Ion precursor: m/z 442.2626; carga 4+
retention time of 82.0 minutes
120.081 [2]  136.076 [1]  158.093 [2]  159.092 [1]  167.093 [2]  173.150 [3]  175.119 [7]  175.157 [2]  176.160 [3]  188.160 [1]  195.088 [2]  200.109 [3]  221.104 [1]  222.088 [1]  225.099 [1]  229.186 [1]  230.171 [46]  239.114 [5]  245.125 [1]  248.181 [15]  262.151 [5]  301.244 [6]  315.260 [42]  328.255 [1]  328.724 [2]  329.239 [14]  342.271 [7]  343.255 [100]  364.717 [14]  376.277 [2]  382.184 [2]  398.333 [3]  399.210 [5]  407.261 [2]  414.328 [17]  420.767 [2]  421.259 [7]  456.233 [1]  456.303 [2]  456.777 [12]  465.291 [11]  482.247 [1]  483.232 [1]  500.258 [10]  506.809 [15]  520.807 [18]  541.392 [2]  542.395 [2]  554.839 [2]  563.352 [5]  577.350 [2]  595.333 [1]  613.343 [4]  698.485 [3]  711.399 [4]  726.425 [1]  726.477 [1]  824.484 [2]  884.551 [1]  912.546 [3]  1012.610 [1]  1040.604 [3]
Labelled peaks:
| m/z | ion |
|---|---|
| 175.12 | y1 +R |
| 262.15 | y2 +S |
| 399.21 | y3 +H |
| 200.11 | y3++ |
| 500.26 | y4 +T |
| 613.34 | y5 +L |
| 726.43 | y6 +L |
| 343.26 | b1 +[+229.1629]-I |
| 364.72 | b4++ +NRD |
| 421.26 | b5++ +I |
| 912.55 | b6 +A |
| 456.78 | b6++ |
| 1040.60 | b7 +Q |
| 520.81 | b7++ |
| 577.35 | b8++ +L |
| 158.09 | y1-NH3 |
| 245.13 | y2-NH3 |
| 382.18 | y3-NH3 |
| 482.25 | y4-H2O |
| 483.23 | y4-NH3 |
| 595.33 | y5-H2O |
| 711.40 | b4-NH3 |
| 824.48 | b5-NH3 |
| 315.26 | a1 |
| 884.55 | a6 |
| 1012.61 | a7 |
| 221.10 | internal TH-H2O |
| 225.10 | internal HS |
| 239.11 | internal TH |
| 230.17 | cleaved tag |
First choice: [+229.1629]-INRDIAQLLTHSR
Match confidence: firm
Theoretical neutral mass: 1765.0162 Da
Explained intensity: 69%
Bonds covered: 10 of 12
Measured neutral mass: 1765.021 Da

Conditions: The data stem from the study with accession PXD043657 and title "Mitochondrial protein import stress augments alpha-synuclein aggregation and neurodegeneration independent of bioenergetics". Sample species: Mus musculus. Conditions of this sample: material: spinal cord, Triton X-100 insoluble fraction; extract: 0.5% Triton X-100 insoluble fraction. Proteolysis: trypsin. The peptides were measured on Orbitrap Fusion Lumos.